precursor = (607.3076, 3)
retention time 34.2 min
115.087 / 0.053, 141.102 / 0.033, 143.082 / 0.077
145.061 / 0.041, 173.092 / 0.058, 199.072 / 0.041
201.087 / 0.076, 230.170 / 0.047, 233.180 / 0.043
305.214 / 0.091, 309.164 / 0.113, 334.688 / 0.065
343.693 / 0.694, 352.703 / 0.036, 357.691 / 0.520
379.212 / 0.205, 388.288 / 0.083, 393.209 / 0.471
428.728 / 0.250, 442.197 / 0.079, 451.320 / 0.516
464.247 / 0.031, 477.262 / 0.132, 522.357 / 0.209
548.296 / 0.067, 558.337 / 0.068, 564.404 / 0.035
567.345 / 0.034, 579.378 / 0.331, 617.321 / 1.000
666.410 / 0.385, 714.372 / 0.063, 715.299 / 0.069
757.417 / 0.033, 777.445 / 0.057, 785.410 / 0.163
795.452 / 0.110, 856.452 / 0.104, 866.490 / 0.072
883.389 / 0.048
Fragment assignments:
m/z 451.32: y1
m/z 522.36: y2
m/z 579.38: y3
m/z 666.41: y4
m/z 795.45: y5
m/z 866.49: y6
m/z 477.26: b2
m/z 548.30: b3
m/z 715.30: b4
m/z 883.39: b6
m/z 777.45: y5-H2O
m/z 617.32: b4-H3PO4
m/z 714.37: b5-H3PO4
m/z 785.41: b6-H3PO4
m/z 856.45: b7-H3PO4
m/z 115.09: int(AA-CO)
m/z 143.08: int(AA)
m/z 145.06: int(SG)
m/z 173.09: int(AE-CO)
m/z 201.09: int(AE)
m/z 305.21: tag ion
Call: [+304.2071]-GDAS[+79.9663]PAAAESGAK[+304.2071] (secure)
Mods: a TMTpro tag on the N-terminus, phosphorylation on S4 and a TMTpro tag on K13
Formula: C61[13C]14H125N16[15N]4O29P
Calculated monoisotopic mass: 1818.9010 Da
Precursor mass error: -0.0 ppm
Backbone bonds with an ion: 10 of 12
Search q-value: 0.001
Protein match: Myristoylated alanine-rich C-kinase substrate (MARCKS, P29966)
Measured neutral mass: 1818.901 Da
Cleavage: one end was not made by the enzyme

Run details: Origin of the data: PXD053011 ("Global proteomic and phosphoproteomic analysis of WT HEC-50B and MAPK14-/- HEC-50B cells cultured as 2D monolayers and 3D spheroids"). Origin (species): Homo sapiens. Experimental condition: strain: HEC-50B; material: cells; time: 12 days culture; extract: phosphopeptides (Fe-NTA enrichment); mixed conditions: wild type and MAPK14 knockout, 2D monolayer and 3D spheroid; fraction: 1. Protease: trypsin. Recorded with HCD fragmentation (instrument: Orbitrap Exploris 480).